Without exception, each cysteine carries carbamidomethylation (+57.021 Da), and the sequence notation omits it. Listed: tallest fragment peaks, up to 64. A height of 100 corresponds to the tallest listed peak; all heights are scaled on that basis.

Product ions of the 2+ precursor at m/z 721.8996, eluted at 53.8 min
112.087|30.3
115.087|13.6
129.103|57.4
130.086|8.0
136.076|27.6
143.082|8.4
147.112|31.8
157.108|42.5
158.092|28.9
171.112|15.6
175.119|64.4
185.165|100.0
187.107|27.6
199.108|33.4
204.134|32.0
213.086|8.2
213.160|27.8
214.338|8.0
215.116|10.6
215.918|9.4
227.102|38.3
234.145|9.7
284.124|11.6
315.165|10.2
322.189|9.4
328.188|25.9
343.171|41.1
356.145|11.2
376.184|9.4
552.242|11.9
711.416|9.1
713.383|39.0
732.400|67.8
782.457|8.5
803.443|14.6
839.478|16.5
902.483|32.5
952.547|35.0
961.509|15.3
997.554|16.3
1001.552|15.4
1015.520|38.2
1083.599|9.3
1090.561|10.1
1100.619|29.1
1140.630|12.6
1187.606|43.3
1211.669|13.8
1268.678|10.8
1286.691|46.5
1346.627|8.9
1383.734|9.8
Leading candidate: RGEVVGIAGLMGAGR
Confidence: 99%
Other contenders: none
Modifications: none; Calculated monoisotopic mass: 1441.7824 Da; Intensity explained: 41%
Fragment ions: 112.087 imm R-NH3, 157.108 y1-H2O, 158.092 y1-NH3, 175.119 y1, 215.116 y2-NH3, 328.188 int. EVV, 343.171 b3, 711.416 b7, 713.383 p-NH3²⁺, 782.457 b8, 839.478 b9, 902.483 y10, 952.547 b10, 1001.552 y11, 1083.599 b11, 1100.619 y12, 1140.630 b12, 1211.669 b13, 1268.678 b14, 1286.691 y14

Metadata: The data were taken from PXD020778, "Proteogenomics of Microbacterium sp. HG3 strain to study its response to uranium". This sample is of Microbacterium sp. origin. Conditions of this sample: strain: HG3. Peptides were generated by digestion with trypsin. Spectra were acquired on Q Exactive HF.